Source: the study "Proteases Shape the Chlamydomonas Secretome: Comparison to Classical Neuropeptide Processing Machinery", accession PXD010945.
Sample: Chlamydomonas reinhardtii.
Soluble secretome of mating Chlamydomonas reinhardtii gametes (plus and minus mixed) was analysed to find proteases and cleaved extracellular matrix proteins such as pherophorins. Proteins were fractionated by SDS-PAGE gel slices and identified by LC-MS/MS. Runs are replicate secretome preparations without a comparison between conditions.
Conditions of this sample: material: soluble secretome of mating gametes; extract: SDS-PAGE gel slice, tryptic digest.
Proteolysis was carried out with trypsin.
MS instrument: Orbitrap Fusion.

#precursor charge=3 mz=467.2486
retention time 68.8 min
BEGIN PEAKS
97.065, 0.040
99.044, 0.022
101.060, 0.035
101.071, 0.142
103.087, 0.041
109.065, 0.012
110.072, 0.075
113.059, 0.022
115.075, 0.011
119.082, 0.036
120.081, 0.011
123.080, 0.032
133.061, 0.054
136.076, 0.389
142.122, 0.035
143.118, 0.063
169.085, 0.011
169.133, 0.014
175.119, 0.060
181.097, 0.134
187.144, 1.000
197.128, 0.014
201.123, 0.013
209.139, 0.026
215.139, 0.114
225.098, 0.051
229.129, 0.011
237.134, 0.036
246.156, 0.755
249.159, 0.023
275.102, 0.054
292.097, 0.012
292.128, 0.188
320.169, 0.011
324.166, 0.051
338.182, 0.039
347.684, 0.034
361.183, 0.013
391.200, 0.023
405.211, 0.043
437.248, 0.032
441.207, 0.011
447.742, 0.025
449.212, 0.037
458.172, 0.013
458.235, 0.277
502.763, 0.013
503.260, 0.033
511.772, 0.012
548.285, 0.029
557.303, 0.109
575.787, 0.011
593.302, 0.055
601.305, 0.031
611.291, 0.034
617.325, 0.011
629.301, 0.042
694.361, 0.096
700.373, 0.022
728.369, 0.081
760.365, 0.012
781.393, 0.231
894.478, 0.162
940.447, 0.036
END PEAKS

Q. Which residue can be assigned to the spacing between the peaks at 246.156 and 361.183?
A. Measured gap 115.027 versus residue mass 115.027: a match to aspartate (D).

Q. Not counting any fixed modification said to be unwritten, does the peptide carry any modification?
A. No, none to report.

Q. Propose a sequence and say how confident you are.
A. TLYQLSHVPDAR 99%

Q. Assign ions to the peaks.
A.
  101.071 immonium Q
  110.072 immonium H
  136.076 immonium Y
  175.119 y1
  181.097 y3++
  187.144 a2
  197.128 b2-H2O
  201.123 int(LS)
  209.139 int(HV-CO)
  215.139 b2
  225.098 int(SH)
  229.129 y2-NH3
  237.134 int(HV)
  246.156 y2
  292.128 int(YQ)
  320.169 int(LSH-H2O)
  324.166 int(SHV)
  338.182 int(LSH)
  347.684 y6++
  361.183 y3
  391.200 y7++
  405.211 int(LYQ)
  437.248 int(LSHV)
  441.207 y4-NH3
  447.742 y8++
  449.212 int(HVPD)
  458.235 y4
  502.763 y9-H2O++
  503.260 y9-NH3++
  511.772 y9++
  557.303 y5
  593.302 y10++
  694.361 y6
  700.373 parent++
  781.393 y7
  894.478 y8

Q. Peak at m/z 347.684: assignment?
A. m/z 347.684, ion y6++, the last 6 residues (HVPDAR), charge 2+.

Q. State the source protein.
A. Rhodanese domain-containing protein (CHLRE_01g028950v5, A0A2K3E6L6), residues 63 to 74.

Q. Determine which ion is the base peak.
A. The ion at m/z 187.144 is a2, corresponding to the first 2 residues (TL), charge 1+, minus CO.